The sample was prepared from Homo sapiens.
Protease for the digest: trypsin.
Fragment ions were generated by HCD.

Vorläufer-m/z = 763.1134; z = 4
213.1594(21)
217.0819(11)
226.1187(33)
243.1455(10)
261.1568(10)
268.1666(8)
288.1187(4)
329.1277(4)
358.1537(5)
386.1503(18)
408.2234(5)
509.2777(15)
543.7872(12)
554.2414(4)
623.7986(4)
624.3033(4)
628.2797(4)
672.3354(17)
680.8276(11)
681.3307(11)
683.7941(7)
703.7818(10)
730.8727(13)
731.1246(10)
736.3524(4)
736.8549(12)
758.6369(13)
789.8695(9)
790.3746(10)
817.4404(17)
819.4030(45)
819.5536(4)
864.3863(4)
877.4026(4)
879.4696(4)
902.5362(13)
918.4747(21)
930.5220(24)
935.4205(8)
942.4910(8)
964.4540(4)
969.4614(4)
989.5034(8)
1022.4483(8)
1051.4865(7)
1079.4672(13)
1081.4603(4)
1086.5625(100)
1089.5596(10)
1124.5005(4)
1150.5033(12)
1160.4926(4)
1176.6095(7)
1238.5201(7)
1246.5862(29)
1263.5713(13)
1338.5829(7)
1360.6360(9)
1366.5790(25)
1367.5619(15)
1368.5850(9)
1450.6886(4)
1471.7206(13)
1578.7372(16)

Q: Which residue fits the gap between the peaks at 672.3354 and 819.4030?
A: The residue matching the gap of 147.0676 is phenylalanine (F), residue mass 147.0684.

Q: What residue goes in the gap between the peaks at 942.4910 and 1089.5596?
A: The peaks are 147.0686 apart, matching phenylalanine (F) with residue mass 147.0684.

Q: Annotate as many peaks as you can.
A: y2 = 261.1568 | y3 = 408.2234 | y4 = 509.2777 | y5 = 672.3354 | y6 = 819.4030 | y7 = 918.4747 | y8 = 989.5034 | y9 = 1086.5625 | y9^2 = 543.7872 | y10 = 1246.5862 | y10^2 = 623.7986 | y12 = 1471.7206 | y12^2 = 736.3524 | b2 = 213.1594 | b10 = 942.4910 | b11 = 1089.5596 | b12 = 1176.6095 | b14 = 1450.6886 | b15 = 1578.7372 | b15^2 = 789.8695 | y2-18 = 243.1455 | b19-17^2 = 1022.4483 | internal SE = 217.0819 | internal QP = 226.1187 | internal PAV = 268.1666 | internal SEA = 288.1187 | internal C(cam)PA = 329.1277 | internal PQC(cam) = 386.1503 | internal PQC(cam)PA = 554.2414 | y10^2 M+1 = 624.3033 | b15^2 M+1 = 790.3746

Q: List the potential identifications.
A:
#1 VLSEAGSAARFSC(cam)NQPQC(cam)PAVFYTFNK	confident

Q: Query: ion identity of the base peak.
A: Peak at m/z 1086.5625, assigned y9: the last 9 residues (PAVFYTFNK), charge 1+.

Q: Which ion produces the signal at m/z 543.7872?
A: You are looking at y9^2 at m/z 543.7872, which corresponds to the last 9 residues (PAVFYTFNK), charge 2+.